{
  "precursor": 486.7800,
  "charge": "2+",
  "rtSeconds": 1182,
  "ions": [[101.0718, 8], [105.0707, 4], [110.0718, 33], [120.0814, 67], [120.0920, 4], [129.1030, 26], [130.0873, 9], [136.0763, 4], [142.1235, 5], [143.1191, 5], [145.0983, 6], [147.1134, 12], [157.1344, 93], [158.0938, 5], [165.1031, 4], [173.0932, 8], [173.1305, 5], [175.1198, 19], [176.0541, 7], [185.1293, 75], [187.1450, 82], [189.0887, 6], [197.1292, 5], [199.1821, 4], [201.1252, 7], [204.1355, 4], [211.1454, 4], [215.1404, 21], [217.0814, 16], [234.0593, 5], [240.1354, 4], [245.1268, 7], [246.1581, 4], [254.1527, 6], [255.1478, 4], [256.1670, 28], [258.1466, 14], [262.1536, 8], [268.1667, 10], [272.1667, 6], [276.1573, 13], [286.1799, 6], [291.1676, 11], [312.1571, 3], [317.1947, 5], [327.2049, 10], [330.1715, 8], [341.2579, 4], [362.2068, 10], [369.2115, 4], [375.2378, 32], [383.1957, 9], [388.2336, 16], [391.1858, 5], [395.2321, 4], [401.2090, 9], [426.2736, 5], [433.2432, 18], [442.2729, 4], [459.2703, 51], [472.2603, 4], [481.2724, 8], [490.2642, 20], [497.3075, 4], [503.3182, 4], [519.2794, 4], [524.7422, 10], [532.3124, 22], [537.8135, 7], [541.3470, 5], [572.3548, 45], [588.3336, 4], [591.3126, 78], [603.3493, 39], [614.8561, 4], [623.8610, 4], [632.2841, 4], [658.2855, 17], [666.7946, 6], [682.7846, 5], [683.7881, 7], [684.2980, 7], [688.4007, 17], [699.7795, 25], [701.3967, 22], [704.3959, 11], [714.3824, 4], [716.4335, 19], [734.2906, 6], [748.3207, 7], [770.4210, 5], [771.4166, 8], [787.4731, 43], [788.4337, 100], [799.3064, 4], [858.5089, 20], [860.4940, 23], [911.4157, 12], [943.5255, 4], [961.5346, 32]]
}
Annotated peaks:
y1+	175.1198
y2+	246.1581
y3+	317.1947
y4+	388.2336
y5+	459.2703
y6+	572.3548
y7+	701.3967
y8+	788.4337
b2+	185.1293
b4+	401.2090
y1-NH3+	158.0938
y8-H2O+	770.4210
b3-H2O+	254.1527
b4-H2O+	383.1957
a2+	157.1344
internal IAAA	327.2049
Match: ALSEIAAAAR
Est. probability: 99%
Other contenders: none
Modified residues: none; Calculated mass: 971.5400 Da; Mass error: +5.6 ppm; Intensity explained: 31%; Cleavages seen: 8 of 9; Measured neutral mass: 971.545 Da; Residues the ladder does not order: A1-L2
Probably co-isolated: IAALAVAASGK [z=2] - y1+ 147.1134, y2+ 204.1355, b3+ 256.1670, y3+ 291.1676, y4+ 362.2068, y5+ 433.2432, y6+ 532.3124, y7+ 603.3493, y8+ 716.4335, y9+ 787.4731, y10+ 858.5089

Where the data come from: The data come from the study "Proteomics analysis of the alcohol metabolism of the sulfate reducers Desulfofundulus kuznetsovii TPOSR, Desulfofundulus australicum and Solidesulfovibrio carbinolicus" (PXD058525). Experimental condition: material: cells; genotype: wild type; treatment: electron donor: methanol; dose: 20 mM; medium: sulfate basal medium with cobalt and vitamin B12; time: mid-exponential phase. The sample was digested using trypsin. Spectra were acquired by HCD fragmentation; the instrument was Orbitrap Exploris 480.